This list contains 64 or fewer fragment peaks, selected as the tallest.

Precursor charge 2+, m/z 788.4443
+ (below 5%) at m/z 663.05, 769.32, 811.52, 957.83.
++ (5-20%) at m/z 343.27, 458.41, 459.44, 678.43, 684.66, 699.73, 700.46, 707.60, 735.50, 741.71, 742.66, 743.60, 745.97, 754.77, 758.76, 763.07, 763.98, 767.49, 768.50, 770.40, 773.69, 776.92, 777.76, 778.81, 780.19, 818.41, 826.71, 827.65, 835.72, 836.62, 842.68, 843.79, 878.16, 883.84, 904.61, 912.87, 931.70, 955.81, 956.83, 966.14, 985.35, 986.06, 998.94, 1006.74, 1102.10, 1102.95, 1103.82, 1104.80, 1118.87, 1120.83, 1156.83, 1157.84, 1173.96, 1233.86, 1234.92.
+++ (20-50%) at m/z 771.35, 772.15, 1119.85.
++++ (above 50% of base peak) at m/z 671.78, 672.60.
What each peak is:
343.27 y3
458.41 y4
684.66 y6
741.71 y7
842.68 y8
955.81 y9
1102.95 y10
1173.96 y11
671.78 y13(2+)
835.72 b8
1118.87 b11
1233.86 b12
1156.83 y11-17
459.44 y4 M+1
836.62 b8 M+1
1157.84 y11-17 M+1
1234.92 b12 M+1
Proposed peptide: YAPAAFLTGLLDPVK
Reliability: high
Other possibilities: -
Formula: C76H118N16O20 | Precursor mass error: +2.0 ppm | Residues the ladder does not order: Y1-A2, P3-A4, P13-K15

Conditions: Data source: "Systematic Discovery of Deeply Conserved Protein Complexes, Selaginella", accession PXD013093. Sample: Selaginella moellendorffii. The sample: run type: fraction series; material: green tissue; extract: native protein extract, size exclusion chromatography; fraction: SEC fraction 05. Protease for the digest: trypsin. Spectra were acquired on Orbitrap Fusion Lumos. Fragment masses are of low resolution, good to about 0.5 m/z.